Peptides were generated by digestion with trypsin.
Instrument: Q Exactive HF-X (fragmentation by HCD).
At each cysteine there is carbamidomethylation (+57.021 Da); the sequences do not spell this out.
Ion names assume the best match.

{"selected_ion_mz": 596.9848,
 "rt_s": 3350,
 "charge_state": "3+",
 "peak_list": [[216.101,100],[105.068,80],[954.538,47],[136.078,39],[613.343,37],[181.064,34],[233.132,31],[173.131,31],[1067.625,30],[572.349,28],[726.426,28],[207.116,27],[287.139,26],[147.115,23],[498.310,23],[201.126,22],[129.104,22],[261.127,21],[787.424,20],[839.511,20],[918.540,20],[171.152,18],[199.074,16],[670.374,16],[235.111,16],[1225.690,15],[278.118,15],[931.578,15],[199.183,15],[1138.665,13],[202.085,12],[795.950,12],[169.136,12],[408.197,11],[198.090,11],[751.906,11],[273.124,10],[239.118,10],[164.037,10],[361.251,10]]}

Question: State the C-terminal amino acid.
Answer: K, that is, lysine.

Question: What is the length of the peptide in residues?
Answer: A total of 16 residues.

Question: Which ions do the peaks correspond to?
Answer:
* 216.10 = b2
* 954.54 = y8
* 136.08 = immonium Y
* 613.34 = y5
* 1067.63 = y9
* 726.43 = y6
* 207.12 = int. AY-CO
* 287.14 = b3
* 147.12 = y1
* 498.31 = y4
* 129.10 = y1-H2O
* 787.42 = y14^2
* 839.51 = y7
* 199.07 = b2-NH3
* 670.37 = y12^2
* 235.11 = int. AY
* 1225.69 = y11
* 278.12 = int. YN
* 1138.67 = y10
* 202.09 = int. NS
* 198.09 = b2-H2O
* 751.91 = y13^2
* 273.12 = int. NSA
* 239.12 = int. HT
* 361.25 = y3

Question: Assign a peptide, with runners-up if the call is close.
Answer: SQAYNSALDLLDHTIK
Estimated probability: 99%

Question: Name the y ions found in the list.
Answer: y1, y3, y4, y5, y6, y7, y8, y9, y10, y11, y12, y13 and y14.

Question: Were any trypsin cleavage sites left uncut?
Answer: Zero.